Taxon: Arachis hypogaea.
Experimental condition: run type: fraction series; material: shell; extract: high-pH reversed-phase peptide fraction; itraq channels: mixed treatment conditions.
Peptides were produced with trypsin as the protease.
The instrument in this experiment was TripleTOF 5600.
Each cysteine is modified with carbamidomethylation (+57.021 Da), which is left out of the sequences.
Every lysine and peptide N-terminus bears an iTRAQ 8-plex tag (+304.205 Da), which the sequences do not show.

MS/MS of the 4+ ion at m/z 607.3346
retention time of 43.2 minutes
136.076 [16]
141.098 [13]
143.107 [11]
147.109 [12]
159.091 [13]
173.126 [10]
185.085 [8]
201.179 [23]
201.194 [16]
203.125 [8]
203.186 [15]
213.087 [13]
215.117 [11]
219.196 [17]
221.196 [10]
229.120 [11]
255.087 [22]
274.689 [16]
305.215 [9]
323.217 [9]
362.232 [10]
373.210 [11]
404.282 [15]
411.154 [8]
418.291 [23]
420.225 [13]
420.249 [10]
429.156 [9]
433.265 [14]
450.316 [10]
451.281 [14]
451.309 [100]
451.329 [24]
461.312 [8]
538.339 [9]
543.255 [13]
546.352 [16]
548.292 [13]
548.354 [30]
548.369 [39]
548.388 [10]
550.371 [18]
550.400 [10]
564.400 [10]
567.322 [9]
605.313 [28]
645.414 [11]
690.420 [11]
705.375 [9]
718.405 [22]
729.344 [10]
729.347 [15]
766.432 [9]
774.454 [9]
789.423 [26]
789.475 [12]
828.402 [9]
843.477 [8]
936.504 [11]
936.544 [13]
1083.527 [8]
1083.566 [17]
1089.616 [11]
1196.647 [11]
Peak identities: 274.689 is y2(2+), 362.232 is b1, 433.265 is b2, 451.309 is y1, 548.292 is b3, 548.369 is y2, 605.313 is b4, 718.405 is b5, 789.423 is b6, 936.504 is b7, 1083.566 is b8, 1196.647 is b9
Top candidate: GADGIAFFIAAPDSQIPK (confidence 0.99)
Mods: only the fixed ones; Monoisotopic mass: 2425.3467 Da; Precursor error: -15.4 ppm; Cleavages seen: 11 of 17; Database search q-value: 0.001; Neutral mass: 2425.309 Da; Cleavage: one end was not made by the enzyme; Residues the ladder does not order: A10-I16